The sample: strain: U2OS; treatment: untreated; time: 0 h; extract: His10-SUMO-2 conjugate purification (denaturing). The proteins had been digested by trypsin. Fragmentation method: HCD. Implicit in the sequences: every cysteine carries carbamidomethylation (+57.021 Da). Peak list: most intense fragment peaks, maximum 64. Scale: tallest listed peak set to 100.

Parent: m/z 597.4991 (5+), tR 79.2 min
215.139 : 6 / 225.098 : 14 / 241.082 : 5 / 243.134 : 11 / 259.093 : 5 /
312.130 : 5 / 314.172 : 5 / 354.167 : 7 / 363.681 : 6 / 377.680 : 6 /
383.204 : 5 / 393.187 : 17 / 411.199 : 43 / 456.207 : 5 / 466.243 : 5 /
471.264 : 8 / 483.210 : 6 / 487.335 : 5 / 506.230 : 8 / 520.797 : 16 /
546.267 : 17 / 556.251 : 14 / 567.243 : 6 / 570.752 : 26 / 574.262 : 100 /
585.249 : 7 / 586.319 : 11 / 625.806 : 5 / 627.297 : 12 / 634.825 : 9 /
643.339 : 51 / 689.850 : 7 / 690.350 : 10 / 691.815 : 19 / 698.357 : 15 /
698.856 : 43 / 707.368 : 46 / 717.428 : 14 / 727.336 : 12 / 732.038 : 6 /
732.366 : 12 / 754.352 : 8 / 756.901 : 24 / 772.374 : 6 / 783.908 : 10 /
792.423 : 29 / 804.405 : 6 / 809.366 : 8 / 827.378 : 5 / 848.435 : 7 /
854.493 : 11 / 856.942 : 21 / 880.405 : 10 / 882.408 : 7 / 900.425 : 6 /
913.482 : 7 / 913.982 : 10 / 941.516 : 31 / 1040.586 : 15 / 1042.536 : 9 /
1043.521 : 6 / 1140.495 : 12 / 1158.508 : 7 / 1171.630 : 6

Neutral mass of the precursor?
It is 2982.459 Da, since (m/z − 1.00728) × 5 gives that value.

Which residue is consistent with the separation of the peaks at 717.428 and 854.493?
The gap equals 137.065 and corresponds to histidine (H), which has a residue mass of 137.059.

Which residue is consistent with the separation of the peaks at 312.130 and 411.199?
The observed gap, 99.069, agrees with the residue mass of valine (V), 99.068.

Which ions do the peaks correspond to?
487.335 -> y4, 717.428 -> y6, 854.493 -> y7, 941.516 -> y8, 471.264 -> y8++, 1040.586 -> y9, 520.797 -> y9++, 1171.630 -> y10, 586.319 -> y10++, 643.339 -> y11++, 707.368 -> y12++, 756.901 -> y13++, 792.423 -> y14++, 856.942 -> y15++, 913.482 -> y16++, 1042.536 -> y18++, 225.098 -> b2, 312.130 -> b3, 411.199 -> b4, 574.262 -> b5, 900.425 -> b8, 1158.508 -> b10, 634.825 -> y11-NH3++, 698.357 -> y12-H2O++, 698.856 -> y12-NH3++, 783.908 -> y14-NH3++, 848.435 -> y15-NH3++, 393.187 -> b4-H2O, 556.251 -> b5-H2O, 754.352 -> b7-H2O, 377.680 -> b7-H2O++, 882.408 -> b8-H2O, 506.230 -> b9-H2O++, 1140.495 -> b10-H2O, 570.752 -> b10-H2O++, 627.297 -> b11-H2O++, 691.815 -> b12-H2O++, 727.336 -> b13-H2O++, 383.204 -> a4, 546.267 -> a5, 215.139 -> internal-EL-CO, 241.082 -> internal-EE-H2O, 243.134 -> internal-EL, 259.093 -> internal-EE, 314.172 -> internal-LEA, 456.207 -> internal-PTQE, 585.249 -> internal-PTQEE, 913.982 -> y16++ iso1

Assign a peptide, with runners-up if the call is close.
HSSVYPTQEELEAVQNMVSHTERALK (99%)